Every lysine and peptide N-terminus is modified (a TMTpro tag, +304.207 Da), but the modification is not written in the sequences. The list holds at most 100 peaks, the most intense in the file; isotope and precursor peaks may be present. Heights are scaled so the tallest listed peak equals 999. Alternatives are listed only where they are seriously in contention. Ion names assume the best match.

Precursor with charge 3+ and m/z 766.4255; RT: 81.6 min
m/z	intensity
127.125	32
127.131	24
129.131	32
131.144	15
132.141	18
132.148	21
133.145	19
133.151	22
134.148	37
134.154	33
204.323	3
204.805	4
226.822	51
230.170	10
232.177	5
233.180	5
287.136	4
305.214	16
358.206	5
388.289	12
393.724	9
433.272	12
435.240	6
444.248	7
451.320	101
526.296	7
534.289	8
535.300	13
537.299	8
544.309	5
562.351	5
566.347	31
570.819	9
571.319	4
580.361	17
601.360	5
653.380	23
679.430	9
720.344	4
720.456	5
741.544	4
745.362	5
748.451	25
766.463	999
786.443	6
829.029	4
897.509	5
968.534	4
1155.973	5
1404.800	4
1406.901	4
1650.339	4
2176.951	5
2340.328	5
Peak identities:
- 451.320: y1
- 134.148: reporter
- 134.154: reporter
- 127.125: reporter
- 129.131: reporter
- 127.131: reporter
- 133.151: reporter
- 132.148: reporter
- 133.145: reporter
- 132.141: reporter
- 580.361: y2
- 305.214: whole tag
- 131.144: reporter
- 433.272: b1
- 679.430: y3
- 786.443: b5
- 562.351: y2-18
- 897.509: y5
- 601.360: b3
- 968.534: b7-18
- 287.136: NAT internal
Proposed peptide: QPANATVTAIEM(ox)AVEK
Estimated confidence: 0.90
Modified residues: oxidation on M12
Formula: C87[13C]14H171N21[15N]4O32S
Matched intensity: 25%
Backbone bonds with an ion: 7 of 15
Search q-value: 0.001
Precursor neutral mass: 2296.255 Da

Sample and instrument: Cleavage enzyme: trypsin. The spectra were recorded on Orbitrap Fusion Lumos.